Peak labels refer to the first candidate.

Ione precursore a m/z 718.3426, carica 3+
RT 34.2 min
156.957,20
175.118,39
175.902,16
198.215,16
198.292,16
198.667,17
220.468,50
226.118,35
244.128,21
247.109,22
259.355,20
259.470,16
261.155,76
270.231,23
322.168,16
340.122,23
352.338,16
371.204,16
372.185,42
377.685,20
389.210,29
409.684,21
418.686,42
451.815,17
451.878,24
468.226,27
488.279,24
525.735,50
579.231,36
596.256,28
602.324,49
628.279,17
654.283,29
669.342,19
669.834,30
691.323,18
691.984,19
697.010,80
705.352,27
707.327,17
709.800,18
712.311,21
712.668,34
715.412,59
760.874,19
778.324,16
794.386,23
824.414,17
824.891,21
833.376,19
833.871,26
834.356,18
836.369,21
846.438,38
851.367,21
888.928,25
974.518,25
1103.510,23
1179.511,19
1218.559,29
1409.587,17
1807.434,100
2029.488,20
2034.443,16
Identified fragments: 261.155 = y2, 389.210 = y3, 488.279 = y4, 602.324 = y5, 715.412 = y6, 846.438 = y7, 974.518 = y8, 1218.559 = y10, 579.231 = b5, 707.327 = b6, 836.369 = b7, 418.686 = b7 2+, 468.226 = b8 2+, 525.735 = b9 2+, 1179.511 = b10, 654.283 = b11 2+, 833.376 = b14 2+, 244.128 = y2-NH3, 371.204 = y3-H2O, 372.185 = y3-NH3, 409.684 = b7-H2O 2+, 712.668 = precursor-NH3 3+, 833.871 = b14 2+ M+1
ID: GRM(+15.99)SMKEVDEQMLNVQNK (prob. 0.65); alternatively GRMSM(+15.99)KEVDEQMLNVQNK (prob. 0.30)

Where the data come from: Sampled organism(s): Homo sapiens. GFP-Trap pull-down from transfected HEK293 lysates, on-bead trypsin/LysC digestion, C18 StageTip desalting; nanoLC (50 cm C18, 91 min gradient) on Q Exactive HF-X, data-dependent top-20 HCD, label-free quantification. Conditions of this sample: strain: HEK293; material: cell lysate; extract: GFP-Trap affinity pull-down. The protein sample was treated with trypsin for digestion. Setup: Q Exactive HF-X, HCD.